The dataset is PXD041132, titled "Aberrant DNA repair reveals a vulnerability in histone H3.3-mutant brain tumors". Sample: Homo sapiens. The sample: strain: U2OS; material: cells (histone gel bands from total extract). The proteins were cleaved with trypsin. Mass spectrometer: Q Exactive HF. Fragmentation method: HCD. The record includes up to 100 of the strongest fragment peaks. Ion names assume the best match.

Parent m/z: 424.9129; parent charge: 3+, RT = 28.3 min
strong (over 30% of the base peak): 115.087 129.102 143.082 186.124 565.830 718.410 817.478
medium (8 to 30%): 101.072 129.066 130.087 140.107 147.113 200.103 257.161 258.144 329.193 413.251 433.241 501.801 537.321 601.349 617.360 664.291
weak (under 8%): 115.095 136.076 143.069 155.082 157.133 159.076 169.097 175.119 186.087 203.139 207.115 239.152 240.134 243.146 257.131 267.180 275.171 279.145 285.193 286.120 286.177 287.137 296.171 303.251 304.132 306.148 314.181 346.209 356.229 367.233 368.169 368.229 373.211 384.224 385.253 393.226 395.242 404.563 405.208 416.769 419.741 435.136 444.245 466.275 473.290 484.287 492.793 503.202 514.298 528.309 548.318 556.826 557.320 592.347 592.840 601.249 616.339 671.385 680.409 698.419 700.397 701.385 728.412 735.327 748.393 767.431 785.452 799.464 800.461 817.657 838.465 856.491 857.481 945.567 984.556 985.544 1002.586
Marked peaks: y1 147.113 | y2 275.171 | y3 346.209 | y4 433.241 | y5 617.360 | y6 718.410 | y7 817.478 | y8 945.567 | y8++ 473.290 | y9 1002.586 | y9++ 501.801 | y10++ 537.321 | y11++ 565.830 | y12++ 601.349 | b2 143.082 | b3 200.103 | y1-H2O 129.102 | y1-NH3 130.087 | y2-H2O 257.161 | y2-NH3 258.144 | y6-H2O 700.397 | y6-NH3 701.385 | y7-H2O 799.464 | y9-H2O++ 492.793 | y10-H2O++ 528.309 | y11-H2O++ 556.826 | y11-NH3++ 557.320 | y12-H2O++ 592.347 | y12-NH3++ 592.840 | a2 115.087 | internal AG 129.066 | internal SA 159.076 | internal GAG 186.087 | internal GK 186.124 | internal GKV 285.193 | internal TK[Propionyl] 286.177 | internal SAQ 287.137 | internal GAGK 314.181 | internal AGKV 356.229 | internal TK[Propionyl]S 373.211 | internal TK[Propionyl]SA 444.245 | Q immonium 101.072
ID: AAGAGKVTK[Propionyl]SAQK (90%)
Calculated monoisotopic mass: 1271.7197 Da | Precursor mass error: -2.3 ppm | Cleavages seen: 12 of 12 | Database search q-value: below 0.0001 | Observed mass: 1271.717 Da | Order not shown by the fragments: none